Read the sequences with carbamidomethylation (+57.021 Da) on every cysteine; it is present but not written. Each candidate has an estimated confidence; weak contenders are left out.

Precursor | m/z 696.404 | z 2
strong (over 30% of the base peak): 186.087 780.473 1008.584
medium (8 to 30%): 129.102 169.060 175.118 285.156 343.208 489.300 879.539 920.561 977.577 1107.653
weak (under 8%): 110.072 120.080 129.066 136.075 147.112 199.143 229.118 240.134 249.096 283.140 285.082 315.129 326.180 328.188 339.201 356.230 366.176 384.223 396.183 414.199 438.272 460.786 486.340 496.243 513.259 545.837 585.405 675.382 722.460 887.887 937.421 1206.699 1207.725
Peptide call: GQVVEVPAVAVPAR, probability 99%
Mods: none; Elemental formula: C62H106N18O18; Monoisotopic mass: 1390.7932 Da; Cleavages seen: 7 of 13; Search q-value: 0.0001; Source protein: Polyphenol oxidase (O49960); Protein positions: 495-508; Observed mass: 1390.793 Da
Ions assigned: 175.118 -> y1, 343.208 -> y3, 780.473 -> y8, 879.539 -> y9, 1008.584 -> y10, 1107.653 -> y11, 186.087 -> b2, 285.156 -> b3, 384.223 -> b4, 513.259 -> b5, 326.180 -> y3-NH3, 169.060 -> b2-NH3, 496.243 -> b5-NH3, 356.230 -> a4, 199.143 -> int VV, 229.118 -> int VE, 328.188 -> int VVE, 339.201 -> int PAVA, 438.272 -> int PAVAV

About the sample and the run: enzyme=trypsin. Source instrument: Q Exactive.